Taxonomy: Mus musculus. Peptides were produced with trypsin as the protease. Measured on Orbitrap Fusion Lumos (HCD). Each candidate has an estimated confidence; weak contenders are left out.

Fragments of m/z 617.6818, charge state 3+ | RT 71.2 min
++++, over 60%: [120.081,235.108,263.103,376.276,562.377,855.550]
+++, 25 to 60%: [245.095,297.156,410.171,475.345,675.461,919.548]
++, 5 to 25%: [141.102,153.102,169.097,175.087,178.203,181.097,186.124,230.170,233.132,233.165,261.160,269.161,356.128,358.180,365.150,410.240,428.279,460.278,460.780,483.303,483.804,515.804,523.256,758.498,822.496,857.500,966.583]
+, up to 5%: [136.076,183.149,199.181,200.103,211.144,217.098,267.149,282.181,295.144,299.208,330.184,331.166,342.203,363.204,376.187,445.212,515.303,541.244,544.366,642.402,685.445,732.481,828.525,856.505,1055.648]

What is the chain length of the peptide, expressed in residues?
Peptide length = 14 residues.

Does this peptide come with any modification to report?
Yes, modified as follows: oxidation on M10 and a TMT 6/10/11-plex tag on K14.

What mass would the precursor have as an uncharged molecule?
In daltons, 1850.024, from (m/z − 1.00728) × 3.

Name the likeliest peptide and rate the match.
DFFLLPAQPM[+15.9949]ISVK[+229.1629] 98%

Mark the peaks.
120.081	imm F
141.102	int(PA-CO)
169.097	int(PA)
183.149	int(LP-CO)
200.103	int(AQ)
211.144	int(LP)
230.170	whole tag
233.165	int(FL-CO)
235.108	a2
245.095	b2-H2O
261.160	int(FL)
263.103	b2
267.149	int(FF-CO)
282.181	int(LPA)
295.144	int(FF)
297.156	int(PAQ)
358.180	int(PM[+15.9949]I)
376.276	y1
410.171	b3
410.240	int(LPAQ)
428.279	y6-CH4SO++
445.212	int(PM[+15.9949]IS)
460.278	y6++
475.345	y2
515.303	y7-H2O++
523.256	b4
541.244	int(PAQPM[+15.9949])
544.366	y3-H2O
562.377	y3
675.461	y4
758.498	y5-CH4SO
822.496	y5
855.550	y6-CH4SO
919.548	y6

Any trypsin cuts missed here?
No, none.

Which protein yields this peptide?
Kynurenine 3-monooxygenase (Kmo, Q91WN4), residues 276 to 289.

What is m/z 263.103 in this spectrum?
m/z 263.103 corresponds to b2, i.e. the first 2 residues (DF), charge 1+.